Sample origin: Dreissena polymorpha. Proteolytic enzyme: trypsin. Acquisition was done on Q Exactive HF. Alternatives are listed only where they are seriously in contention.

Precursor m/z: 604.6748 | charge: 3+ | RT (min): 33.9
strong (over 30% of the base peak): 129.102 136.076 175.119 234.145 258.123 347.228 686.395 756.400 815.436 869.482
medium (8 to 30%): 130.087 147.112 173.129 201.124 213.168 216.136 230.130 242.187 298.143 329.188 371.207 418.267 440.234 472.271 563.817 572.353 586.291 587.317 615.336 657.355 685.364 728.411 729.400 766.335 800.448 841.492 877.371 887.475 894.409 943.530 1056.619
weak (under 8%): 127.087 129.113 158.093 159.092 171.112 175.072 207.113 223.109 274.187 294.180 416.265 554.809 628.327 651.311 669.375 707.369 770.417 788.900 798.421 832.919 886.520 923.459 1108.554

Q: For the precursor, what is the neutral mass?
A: With 1.00728 as the proton mass, (m/z − 1.00728) × 3 = 1811.003 Da.

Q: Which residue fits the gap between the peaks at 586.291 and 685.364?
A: Between the peaks lies a gap of 99.073, matching valine (V), for which the residue mass is 99.068.

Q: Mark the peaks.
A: 129.113 [immonium R], 158.093 [y1-NH3], 175.119 [y1], 371.207 [b3], 416.265 [y3], 472.271 [y8++], 554.809 [b10-H2O++], 563.817 [b10++], 572.353 [y5], 586.291 [b5], 669.375 [y6-NH3], 685.364 [b6], 686.395 [y6], 728.411 [a7], 756.400 [b7], 798.421 [y7-NH3], 815.436 [y7], 841.492 [a8], 869.482 [b8], 943.530 [y8], 1056.619 [y9]

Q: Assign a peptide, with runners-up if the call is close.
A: VDRTNVALKENGVQLR 0.99